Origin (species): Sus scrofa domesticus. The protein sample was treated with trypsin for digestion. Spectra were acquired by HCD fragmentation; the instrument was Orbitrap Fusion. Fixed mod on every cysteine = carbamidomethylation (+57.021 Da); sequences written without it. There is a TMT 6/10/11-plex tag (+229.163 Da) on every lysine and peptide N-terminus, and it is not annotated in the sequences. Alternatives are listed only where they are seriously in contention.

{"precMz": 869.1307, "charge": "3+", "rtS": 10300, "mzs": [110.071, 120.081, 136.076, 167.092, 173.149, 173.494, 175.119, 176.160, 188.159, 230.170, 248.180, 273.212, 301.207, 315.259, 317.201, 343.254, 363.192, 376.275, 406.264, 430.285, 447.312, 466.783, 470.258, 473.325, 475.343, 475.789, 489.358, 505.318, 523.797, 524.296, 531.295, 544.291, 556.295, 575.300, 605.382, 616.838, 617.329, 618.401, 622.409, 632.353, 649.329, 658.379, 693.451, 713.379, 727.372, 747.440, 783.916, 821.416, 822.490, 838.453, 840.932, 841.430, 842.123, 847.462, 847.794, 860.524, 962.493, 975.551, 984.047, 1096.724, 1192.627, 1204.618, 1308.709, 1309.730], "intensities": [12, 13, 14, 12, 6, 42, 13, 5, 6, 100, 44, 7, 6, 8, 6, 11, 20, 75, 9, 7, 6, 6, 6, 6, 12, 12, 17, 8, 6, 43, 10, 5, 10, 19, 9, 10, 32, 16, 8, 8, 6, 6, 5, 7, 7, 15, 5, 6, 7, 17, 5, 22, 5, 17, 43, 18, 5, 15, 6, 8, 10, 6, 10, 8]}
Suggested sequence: M(ox)FDKN(deam)ADGYIDLEELK [moderate, 75%] or M(ox)FDKNADGYIDLEELK isolated at M+1 [very low, 10%]
Precursor neutral mass: 2604.370 Da
Fragment assignments, taking the likeliest candidate: whole tag 230.17, y(1) 376.28, parent-CH4SO^3 847.79, b(3)-CH4SO 575.30, y(5) 860.52, y(2) 489.36, y(3) 618.40, y(6) 975.55, y(4) 747.44, Imm-Y 136.08, Imm-F 120.08, b(5)^2 556.30, y(9) 1308.71, b(7)^2 649.33, y(13)^2 984.05